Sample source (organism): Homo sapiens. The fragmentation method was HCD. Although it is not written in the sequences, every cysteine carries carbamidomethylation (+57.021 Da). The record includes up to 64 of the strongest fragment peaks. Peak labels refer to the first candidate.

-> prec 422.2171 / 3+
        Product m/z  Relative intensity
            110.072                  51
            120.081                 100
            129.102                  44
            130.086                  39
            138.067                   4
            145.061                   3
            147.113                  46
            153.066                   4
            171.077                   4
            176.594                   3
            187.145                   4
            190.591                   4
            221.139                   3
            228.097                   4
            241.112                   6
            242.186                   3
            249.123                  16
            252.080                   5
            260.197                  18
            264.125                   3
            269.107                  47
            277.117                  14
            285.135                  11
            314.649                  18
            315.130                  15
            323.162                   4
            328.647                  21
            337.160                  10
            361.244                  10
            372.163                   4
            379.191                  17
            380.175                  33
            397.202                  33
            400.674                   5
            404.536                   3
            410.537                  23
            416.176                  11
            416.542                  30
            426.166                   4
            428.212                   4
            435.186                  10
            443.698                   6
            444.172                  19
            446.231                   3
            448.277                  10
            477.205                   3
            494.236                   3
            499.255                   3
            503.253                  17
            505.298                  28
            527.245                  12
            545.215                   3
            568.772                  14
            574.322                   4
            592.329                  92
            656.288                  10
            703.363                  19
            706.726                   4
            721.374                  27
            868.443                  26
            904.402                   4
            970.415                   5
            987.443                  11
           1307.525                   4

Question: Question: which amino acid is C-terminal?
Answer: Lysine [K].

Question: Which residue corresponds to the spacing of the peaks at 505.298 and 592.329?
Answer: With a residue mass of 87.032, serine (S) matches the gap of 87.031.

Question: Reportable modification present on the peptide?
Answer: No modifications to list.

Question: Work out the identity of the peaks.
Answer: y1 at 147.113; y2 at 260.197; y3 at 361.244; y4 at 448.277; y5 at 505.298; y6 at 592.329; y7 at 721.374; y8 at 868.443; y9^2 at 503.253; y10^2 at 568.772; b3 at 397.202; b5^2 at 337.160; b8 at 904.402; y1-H2O at 129.102; y1-NH3 at 130.086; y2-H2O at 242.186; y6-H2O at 574.322; y7-H2O at 703.363; b3-H2O at 379.191; b3-NH3 at 380.175; b3-NH3^2 at 190.591; b4-NH3 at 527.245; b4-NH3^2 at 264.125; b5-NH3 at 656.288; b5-NH3^2 at 328.647; b6-NH3^2 at 372.163; b7-NH3^2 at 400.674; b8-H2O^2 at 443.698; b9-H2O at 987.443; prec-NH3^3 at 416.542; internal SG at 145.061; internal MH-CO at 241.112; internal FE-CO at 249.123; internal MH at 269.107; internal FE at 277.117; internal HF at 285.135; internal MHF at 416.176; internal MHFE at 545.215; immonium H at 110.072; immonium F at 120.081

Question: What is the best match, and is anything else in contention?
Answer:
* KMHFESGSTLK [0.99]